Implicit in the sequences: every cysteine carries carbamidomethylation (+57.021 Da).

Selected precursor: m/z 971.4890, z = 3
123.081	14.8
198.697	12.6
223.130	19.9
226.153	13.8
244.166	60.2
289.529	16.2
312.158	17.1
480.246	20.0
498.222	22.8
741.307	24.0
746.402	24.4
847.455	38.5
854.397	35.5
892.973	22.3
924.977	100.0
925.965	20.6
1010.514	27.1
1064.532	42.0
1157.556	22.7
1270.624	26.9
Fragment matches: 244.166 [y_2], 746.402 [y_8], 847.455 [y_9], 1010.514 [y_10], 1157.556 [y_11], 1270.624 [y_12], 924.977 [y_18++], 741.307 [b_7], 854.397 [b_8], 1064.532 [b_10], 892.973 [y_18-CH4SO++], 312.158 [PVD internal], 480.246 [PPDVA internal], 498.222 [PVDAD internal]
Candidates:
* ENPVDADLPLPPDVAVIM[Oxidation]YTSGSTGLPK, probability 90%
Share of listed intensity explained: 83% | Backbone bonds with an ion: 9 of 27 | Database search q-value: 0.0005 | Protein: Long chain acyl-CoA synthetase 9 (KIW84_061175, A0A9D5A3T3) | Neutral mass: 2911.445 Da

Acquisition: The sample was sourced from Lathyrus oleraceus. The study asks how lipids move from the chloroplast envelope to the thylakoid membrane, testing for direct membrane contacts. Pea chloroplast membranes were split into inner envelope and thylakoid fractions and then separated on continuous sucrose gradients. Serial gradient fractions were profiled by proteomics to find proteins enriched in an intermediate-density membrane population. Sample conditions: material: chloroplast membrane fraction; extract: sucrose gradient membrane fraction, in-gel tryptic digest. For digestion, trypsin was used. Instrument = Orbitrap Eclipse.